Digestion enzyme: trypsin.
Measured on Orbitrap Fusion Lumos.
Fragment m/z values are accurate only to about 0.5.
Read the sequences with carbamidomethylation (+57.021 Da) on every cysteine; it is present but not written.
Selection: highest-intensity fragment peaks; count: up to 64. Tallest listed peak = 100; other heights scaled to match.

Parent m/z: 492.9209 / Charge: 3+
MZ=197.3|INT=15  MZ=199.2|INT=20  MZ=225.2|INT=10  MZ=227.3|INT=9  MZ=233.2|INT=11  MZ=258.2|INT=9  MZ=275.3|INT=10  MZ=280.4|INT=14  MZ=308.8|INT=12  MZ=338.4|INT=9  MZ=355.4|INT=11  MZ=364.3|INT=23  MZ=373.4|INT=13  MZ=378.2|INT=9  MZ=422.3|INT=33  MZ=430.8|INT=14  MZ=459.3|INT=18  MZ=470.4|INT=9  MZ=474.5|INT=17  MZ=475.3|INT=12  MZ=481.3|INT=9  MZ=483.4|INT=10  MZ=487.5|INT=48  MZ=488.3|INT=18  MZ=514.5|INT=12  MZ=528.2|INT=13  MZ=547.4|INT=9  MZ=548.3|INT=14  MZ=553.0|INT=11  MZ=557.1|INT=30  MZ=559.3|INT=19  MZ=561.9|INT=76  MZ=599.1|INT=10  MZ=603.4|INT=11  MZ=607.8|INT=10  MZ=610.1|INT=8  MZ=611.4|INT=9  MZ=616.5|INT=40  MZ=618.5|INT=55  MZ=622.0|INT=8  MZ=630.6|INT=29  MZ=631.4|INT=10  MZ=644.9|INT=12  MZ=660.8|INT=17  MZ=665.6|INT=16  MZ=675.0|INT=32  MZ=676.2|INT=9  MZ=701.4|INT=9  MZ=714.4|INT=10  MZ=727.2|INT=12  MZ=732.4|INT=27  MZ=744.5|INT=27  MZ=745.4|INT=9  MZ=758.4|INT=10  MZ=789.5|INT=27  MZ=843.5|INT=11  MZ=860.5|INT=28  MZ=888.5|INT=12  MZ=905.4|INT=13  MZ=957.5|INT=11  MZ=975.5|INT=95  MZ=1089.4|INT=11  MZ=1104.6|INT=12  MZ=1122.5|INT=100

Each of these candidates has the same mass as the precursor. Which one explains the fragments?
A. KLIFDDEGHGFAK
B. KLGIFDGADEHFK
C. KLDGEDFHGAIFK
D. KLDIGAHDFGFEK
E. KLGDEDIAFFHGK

The answer is A. Compare the matched b and y ions: 22 for A, 9 for B, 3 for C, 6 for D and 4 for E.

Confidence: 99%
Ion assignments: y4+ (422.3), y5+ (559.3), y5++ (280.4), y6+ (616.5), y6++ (308.8), y7++ (373.4), y8+ (860.5), y8++ (430.8), y9+ (975.5), y10+ (1122.5), y10++ (561.9), y11++ (618.5), y12++ (675.0), b3+ (355.4), b6+ (732.4), b9++ (528.2), b10++ (557.1), b11++ (630.6), b2-NH3+ (225.2), b6-H2O+ (714.4)